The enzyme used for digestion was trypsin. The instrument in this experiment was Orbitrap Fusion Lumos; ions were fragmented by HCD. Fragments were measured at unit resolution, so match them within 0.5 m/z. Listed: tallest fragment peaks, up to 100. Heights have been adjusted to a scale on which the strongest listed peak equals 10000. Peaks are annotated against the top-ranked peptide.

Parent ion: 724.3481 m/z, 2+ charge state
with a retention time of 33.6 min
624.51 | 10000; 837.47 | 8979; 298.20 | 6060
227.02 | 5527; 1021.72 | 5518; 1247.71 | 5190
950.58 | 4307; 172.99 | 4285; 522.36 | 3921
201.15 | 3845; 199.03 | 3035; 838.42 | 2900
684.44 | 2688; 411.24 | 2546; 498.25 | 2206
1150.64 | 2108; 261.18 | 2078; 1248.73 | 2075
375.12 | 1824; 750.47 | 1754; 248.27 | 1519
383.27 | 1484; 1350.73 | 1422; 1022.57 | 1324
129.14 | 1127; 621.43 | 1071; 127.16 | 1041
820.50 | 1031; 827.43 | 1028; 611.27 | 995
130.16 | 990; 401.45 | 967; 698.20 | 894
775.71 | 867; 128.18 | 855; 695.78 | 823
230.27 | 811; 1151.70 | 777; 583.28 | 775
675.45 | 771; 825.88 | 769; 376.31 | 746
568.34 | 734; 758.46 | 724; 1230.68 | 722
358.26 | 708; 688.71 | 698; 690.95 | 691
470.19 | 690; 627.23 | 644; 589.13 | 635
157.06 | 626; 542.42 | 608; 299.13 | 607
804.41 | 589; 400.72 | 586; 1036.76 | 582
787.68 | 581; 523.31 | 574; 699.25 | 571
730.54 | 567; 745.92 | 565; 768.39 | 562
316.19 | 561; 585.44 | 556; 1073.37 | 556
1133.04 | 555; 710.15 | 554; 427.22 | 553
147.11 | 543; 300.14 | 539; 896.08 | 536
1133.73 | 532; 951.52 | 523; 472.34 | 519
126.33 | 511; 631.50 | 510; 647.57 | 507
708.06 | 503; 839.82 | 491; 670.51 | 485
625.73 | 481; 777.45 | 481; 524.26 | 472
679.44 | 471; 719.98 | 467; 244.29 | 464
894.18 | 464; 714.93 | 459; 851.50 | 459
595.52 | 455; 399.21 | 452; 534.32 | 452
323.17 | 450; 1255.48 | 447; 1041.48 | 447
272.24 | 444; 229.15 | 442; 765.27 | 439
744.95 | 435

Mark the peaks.
147.11 y1 +K | 261.18 y2 +N | 522.36 y4 +FN | 621.43 y5 +V | 750.47 y6 +E | 837.47 y7 +S | 950.58 y8 +I | 1021.72 y9 +A | 1150.64 y10 +E | 1247.71 y11 +P | 624.51 y11^2+ | 1350.73 y12 +C | 201.15 b2 +PC | 298.20 b3 +P | 427.22 b4 +E | 498.25 b5 +A | 611.27 b6 +I | 827.43 b8 +SE | 129.14 y1-H2O | 244.29 y2-NH3 | 358.26 y3-NH3 | 820.50 y7-NH3 | 1230.68 y11-NH3 | 172.99 a2 | 399.21 a4 | 470.19 a5 | 523.31 y4 M+1 | 838.42 y7 M+1 | 951.52 y8 M+1 | 1022.57 y9 M+1 | 1151.70 y10 M+1 | 1248.73 y11 M+1

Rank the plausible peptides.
{"PCPEAISEVFNNK": "99%"}

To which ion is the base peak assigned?
m/z 624.51 is labelled y11^2+, which refers to the last 11 residues (PEAISEVFNNK), charge 2+.